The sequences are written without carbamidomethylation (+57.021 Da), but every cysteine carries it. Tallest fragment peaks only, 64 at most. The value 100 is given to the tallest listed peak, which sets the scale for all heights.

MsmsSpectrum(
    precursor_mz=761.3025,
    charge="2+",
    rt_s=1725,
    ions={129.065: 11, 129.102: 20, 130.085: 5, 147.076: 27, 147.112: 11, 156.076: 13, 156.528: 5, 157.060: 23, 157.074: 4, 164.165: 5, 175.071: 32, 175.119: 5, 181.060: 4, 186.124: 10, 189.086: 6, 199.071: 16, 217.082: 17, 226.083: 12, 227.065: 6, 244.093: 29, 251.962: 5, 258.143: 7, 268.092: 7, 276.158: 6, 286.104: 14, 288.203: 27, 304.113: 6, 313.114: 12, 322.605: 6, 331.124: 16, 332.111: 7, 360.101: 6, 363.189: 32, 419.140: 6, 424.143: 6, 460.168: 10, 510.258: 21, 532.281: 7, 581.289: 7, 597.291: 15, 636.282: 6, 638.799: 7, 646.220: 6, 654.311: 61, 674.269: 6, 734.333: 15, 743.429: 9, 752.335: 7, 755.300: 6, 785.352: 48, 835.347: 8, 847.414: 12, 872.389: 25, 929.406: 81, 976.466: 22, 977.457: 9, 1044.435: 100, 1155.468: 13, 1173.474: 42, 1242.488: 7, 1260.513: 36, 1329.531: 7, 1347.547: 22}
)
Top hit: SSSSEDGSMGSFSEK (very high, 99%)
Molecular formula: C59H92N16O29S
Monoisotopic mass: 1520.5937 Da
Precursor error: -2.1 ppm
Explained intensity: 75%
Bond coverage: 13 of 14
Protein: ER membrane protein complex subunit 1 (EMC1, Q8N766)
Location: 345-359
Protein's organism: Homo sapiens
Observed mass: 1520.590 Da
Residues whose order the peaks leave open: none
Peak labels: y1 (147.112), y2 (276.158), y3 (363.189), y4 (510.258), y5 (597.291), y6 (654.311), y7 (785.352), y8 (872.389), y9 (929.406), y10 (1044.435), y11 (1173.474), y12 (1260.513), y13 (1347.547), y13++ (674.269), b2 (175.071), y1-H2O (129.102), y1-NH3 (130.085), y2-H2O (258.143), y11-H2O (1155.468), y12-H2O (1242.488), y13-H2O (1329.531), b2-H2O (157.060), b3-H2O (244.093), b4-H2O (331.124), b5-H2O (460.168), a2 (147.076), internal-SE-CO (189.086), internal-SE-H2O (199.071), internal-SE (217.082), internal-SSE-H2O (286.104), internal-SSE (304.113), internal-SED (332.111), internal-SSED (419.140)

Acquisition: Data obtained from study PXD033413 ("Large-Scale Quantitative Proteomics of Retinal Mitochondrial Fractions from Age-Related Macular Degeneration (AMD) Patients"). The biological source of the sample is Homo sapiens. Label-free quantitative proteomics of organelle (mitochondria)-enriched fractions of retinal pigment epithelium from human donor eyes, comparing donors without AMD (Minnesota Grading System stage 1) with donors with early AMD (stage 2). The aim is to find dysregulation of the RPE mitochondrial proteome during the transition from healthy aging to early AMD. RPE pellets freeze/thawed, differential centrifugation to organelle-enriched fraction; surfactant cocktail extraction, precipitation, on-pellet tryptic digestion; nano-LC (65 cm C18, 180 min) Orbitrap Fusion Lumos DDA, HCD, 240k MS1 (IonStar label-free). Sample details: material: retinal pigment epithelium, organelle-enriched fraction; clinical group: early AMD (Minnesota Grading System stage 2). Protease used: trypsin. The mass spectrometer used for acquisition was Orbitrap Fusion Lumos.